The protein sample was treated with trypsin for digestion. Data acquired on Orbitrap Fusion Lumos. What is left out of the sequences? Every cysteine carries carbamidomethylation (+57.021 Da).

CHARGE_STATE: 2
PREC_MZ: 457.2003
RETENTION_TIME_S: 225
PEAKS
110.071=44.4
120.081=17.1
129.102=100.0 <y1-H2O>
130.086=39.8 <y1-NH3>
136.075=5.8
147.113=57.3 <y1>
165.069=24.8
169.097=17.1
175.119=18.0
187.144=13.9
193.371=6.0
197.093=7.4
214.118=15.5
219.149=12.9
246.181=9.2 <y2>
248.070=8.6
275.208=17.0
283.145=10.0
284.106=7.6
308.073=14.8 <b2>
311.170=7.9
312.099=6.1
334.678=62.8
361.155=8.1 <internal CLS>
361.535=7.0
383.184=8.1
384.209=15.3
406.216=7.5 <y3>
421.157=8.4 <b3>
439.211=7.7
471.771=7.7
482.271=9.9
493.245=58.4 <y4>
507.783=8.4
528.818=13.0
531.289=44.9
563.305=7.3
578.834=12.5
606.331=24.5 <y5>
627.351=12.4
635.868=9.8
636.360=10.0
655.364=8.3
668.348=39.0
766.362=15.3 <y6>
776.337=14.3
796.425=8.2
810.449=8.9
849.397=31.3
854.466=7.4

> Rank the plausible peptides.
M(+15.99)CLSCVK - 99%

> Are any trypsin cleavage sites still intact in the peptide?
No, none.

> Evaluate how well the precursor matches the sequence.
The theoretical m/z is 457.2006, which gives an error of -0.7 ppm.

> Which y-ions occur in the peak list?
y1, y2, y3, y4, y5 and y6.